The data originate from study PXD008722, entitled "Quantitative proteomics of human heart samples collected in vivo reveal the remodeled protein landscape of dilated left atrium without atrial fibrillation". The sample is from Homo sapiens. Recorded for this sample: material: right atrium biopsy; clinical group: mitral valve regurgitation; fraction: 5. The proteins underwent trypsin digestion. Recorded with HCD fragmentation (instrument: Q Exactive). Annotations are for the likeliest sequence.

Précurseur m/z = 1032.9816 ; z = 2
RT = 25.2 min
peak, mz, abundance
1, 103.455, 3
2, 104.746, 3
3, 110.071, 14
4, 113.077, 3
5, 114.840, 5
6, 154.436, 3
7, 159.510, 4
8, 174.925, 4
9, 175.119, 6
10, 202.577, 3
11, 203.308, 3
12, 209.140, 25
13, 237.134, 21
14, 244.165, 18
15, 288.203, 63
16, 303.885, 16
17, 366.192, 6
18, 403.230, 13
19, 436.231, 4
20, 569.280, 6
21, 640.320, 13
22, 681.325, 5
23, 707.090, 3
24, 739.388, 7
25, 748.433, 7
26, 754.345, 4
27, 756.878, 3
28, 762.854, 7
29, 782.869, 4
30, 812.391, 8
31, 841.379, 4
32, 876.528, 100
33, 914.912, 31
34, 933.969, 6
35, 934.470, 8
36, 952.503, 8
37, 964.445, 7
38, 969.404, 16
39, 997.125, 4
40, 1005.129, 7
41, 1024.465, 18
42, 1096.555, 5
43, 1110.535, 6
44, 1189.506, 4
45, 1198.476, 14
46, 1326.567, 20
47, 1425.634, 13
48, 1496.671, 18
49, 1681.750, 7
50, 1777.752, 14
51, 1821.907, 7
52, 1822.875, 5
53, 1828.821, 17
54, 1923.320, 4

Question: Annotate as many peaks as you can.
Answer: 175.119 y1 +R; 288.203 y2 +I; 403.230 y3 +D; 681.325 y5 +YD; 969.404 y7 +QC[Carbamidomethyl]; 1198.476 y9 +ND; 1326.567 y10 +K; 1425.634 y11 +V; 1496.671 y12 +A; 1681.750 y14 +GQ; 841.379 y14++; 1828.821 y15 +F; 914.912 y15++; 964.445 y16++ +V; 237.134 b2 +HV; 569.280 b5 +FGQ; 640.320 b6 +A; 739.388 b7 +V; 1096.555 b10 +KND; 1777.752 b15; 366.192 b3-H2O; 209.140 a2; 1024.465 precursor-NH3++; 110.071 imm(H)

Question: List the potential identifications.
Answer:
1. HVFGQAVKNDQC[Carbamidomethyl]YDDIR	99%